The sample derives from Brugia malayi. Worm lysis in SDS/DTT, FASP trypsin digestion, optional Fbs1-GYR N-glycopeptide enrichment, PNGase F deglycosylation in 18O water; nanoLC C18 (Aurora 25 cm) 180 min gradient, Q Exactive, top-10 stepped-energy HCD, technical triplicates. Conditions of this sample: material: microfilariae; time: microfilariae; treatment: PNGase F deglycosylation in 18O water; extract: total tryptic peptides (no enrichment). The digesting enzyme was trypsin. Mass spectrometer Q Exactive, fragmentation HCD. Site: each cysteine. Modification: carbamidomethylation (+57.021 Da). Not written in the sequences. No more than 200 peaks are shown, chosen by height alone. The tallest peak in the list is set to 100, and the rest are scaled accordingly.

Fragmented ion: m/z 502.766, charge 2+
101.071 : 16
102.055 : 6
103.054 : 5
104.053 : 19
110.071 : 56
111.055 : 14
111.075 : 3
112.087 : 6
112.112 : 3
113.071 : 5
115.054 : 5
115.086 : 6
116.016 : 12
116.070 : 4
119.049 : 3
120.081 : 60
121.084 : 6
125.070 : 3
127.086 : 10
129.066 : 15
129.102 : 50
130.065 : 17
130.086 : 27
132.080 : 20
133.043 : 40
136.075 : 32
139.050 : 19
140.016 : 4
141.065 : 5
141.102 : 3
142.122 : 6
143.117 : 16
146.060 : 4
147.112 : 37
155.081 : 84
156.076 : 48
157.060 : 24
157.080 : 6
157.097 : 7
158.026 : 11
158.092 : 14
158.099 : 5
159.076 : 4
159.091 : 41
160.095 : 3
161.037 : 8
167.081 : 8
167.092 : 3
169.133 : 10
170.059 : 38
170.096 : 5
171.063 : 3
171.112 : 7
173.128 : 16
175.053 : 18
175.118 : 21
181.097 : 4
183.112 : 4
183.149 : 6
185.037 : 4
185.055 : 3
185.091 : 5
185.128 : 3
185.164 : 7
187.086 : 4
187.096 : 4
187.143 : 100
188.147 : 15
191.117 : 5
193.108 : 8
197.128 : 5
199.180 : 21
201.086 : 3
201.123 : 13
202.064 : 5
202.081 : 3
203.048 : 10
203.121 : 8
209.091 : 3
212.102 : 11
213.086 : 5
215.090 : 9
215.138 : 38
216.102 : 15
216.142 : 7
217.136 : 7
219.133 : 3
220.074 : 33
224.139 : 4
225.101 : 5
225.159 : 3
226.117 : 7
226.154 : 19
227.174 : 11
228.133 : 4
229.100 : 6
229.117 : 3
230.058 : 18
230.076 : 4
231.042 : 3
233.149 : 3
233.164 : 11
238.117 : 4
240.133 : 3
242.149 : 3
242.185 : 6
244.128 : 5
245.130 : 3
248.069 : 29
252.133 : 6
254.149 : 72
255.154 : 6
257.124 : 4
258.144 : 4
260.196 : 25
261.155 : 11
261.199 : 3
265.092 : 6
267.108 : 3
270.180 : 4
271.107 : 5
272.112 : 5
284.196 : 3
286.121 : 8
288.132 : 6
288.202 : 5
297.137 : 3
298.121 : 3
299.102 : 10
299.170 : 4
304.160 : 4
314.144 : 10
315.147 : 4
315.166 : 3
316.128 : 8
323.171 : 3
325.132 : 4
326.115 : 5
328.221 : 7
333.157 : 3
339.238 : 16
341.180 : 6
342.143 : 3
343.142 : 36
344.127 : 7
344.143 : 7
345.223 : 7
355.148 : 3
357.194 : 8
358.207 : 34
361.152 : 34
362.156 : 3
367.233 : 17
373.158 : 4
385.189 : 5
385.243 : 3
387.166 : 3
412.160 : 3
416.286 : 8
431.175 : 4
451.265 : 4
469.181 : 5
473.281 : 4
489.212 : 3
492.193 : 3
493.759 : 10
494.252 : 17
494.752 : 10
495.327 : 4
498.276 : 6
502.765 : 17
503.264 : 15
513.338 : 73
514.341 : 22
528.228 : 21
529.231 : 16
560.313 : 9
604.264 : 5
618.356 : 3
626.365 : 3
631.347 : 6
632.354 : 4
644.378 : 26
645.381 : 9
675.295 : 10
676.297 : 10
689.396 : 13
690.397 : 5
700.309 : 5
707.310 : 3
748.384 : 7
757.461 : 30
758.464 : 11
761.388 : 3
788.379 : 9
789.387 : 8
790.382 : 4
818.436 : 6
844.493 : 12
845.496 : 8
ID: CSLMPGVLK 99%
PTMs: only the fixed ones
Molecular formula: C43H77N11O12S2
Calculated mass: 1003.5195 Da
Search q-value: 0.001
Observed mass: 1003.517 Da
Stretches of unproven order: G6-V7
Ion assignments: 104.053 (imm. M) | 129.102 (y1-18) | 130.086 (y1-17) | 133.043 (a1) | 147.112 (y1) | 220.074 (a2) | 230.058 (b2-18) | 242.185 (y2-18) | 248.069 (b2) | 254.149 (int. PGV) | 255.154 (int. PGV 13C) | 260.196 (y2) | 261.199 (y2 13C) | 270.180 (int. GVL) | 286.121 (int. MPG) | 333.157 (a3) | 343.142 (b3-18) | 344.143 (b3-18 13C) | 361.152 (b3) | 362.156 (b3 13C) | 367.233 (int. PGVL) | 385.189 (int. MPGV) | 416.286 (y4) | 492.193 (b4) | 493.759 (precursor-18^2+) | 494.252 (precursor-17^2+) | 494.752 (precursor-17^2+ 13C) | 502.765 (precursor^2+) | 503.264 (precursor^2+ 13C) | 513.338 (y5) | 514.341 (y5 13C) | 644.378 (y6) | 645.381 (y6 13C) | 757.461 (y7) | 758.464 (y7 13C) | 844.493 (y8) | 845.496 (y8 13C)